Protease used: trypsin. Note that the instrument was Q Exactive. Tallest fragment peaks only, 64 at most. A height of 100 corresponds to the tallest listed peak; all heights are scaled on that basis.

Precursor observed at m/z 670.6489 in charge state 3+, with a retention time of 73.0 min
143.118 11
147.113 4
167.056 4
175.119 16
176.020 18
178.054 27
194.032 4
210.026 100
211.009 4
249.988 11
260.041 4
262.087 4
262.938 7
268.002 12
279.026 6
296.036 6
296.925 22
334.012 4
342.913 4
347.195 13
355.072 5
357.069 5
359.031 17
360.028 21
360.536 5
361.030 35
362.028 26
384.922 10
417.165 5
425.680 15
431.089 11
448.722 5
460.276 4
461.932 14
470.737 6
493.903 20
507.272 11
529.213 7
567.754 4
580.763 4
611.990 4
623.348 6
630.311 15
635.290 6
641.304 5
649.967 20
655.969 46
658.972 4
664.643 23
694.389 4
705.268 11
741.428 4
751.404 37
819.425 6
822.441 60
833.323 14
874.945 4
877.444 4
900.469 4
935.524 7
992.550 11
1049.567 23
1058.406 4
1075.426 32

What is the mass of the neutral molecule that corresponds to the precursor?
2008.925 Da, from (m/z − 1.00728) × 3.

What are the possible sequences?
TC(+57.02)GRDDQQGGIAGAYLAEK
Confidence: 99%

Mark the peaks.
147.113: y1
262.087: b2
347.195: y3
417.165: b7^2+
460.276: y4
529.213: b10-18^2+
623.348: y5
664.643: p-18^3+
694.389: y6
705.268: b6
751.404: y7
822.441: y8
833.323: b7
874.945: y17^2+
935.524: y9
992.550: y10
1049.567: y11
1058.406: b10-17
1075.426: b10

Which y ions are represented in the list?
y1, y3, y4, y5, y6, y7, y8, y9, y10, y11 and y17.

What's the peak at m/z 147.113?
The peak at m/z 147.113 belongs to y1, i.e. the last residue (K), charge 1+.

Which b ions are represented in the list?
b2, b6, b7 and b10.